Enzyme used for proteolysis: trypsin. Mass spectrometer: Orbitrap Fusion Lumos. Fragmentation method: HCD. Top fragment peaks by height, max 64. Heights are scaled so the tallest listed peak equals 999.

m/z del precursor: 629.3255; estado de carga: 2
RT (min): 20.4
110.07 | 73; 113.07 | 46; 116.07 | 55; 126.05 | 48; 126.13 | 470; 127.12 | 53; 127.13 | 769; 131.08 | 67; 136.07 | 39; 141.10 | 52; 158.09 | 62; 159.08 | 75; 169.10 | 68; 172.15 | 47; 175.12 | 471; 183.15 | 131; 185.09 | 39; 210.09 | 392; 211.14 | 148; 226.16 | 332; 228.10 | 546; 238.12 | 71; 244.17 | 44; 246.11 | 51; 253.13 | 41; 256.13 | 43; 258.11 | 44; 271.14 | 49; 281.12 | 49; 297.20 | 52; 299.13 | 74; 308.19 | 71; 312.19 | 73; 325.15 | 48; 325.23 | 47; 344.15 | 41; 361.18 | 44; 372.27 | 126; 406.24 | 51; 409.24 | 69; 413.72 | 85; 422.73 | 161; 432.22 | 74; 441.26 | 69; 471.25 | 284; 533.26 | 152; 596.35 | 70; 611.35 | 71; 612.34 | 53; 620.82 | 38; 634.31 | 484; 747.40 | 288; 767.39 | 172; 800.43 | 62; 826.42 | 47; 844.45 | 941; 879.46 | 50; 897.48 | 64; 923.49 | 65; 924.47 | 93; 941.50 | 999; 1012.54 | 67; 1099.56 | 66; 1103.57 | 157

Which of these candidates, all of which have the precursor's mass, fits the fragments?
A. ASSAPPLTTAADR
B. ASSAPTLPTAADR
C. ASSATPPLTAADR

Option A, ASSAPPLTTAADR. b and y ions with a match: 16 for A, 14 for B and 12 for C.

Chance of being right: 99%
Peak annotations:
131.08 → a2
141.10 → internal AP-CO
158.09 → y1-NH3
159.08 → b2
169.10 → internal AP
175.12 → y1
183.15 → internal PL-CO
211.14 → internal PL
228.10 → b3-H2O
238.12 → internal SAP-H2O
246.11 → b3
256.13 → internal SAP
258.11 → internal AAD
299.13 → b4-H2O
308.19 → internal PPL
312.19 → internal PLT
344.15 → y3-NH3
361.18 → y3
409.24 → internal PPLT
413.72 → y8-H2O++
422.73 → y8++
432.22 → y4
471.25 → y9++
533.26 → y5
634.31 → y6
747.40 → y7
826.42 → b9
844.45 → y8
879.46 → b10-H2O
897.48 → b10
923.49 → y9-H2O
924.47 → y9-NH3
941.50 → y9
1012.54 → y10
1099.56 → y11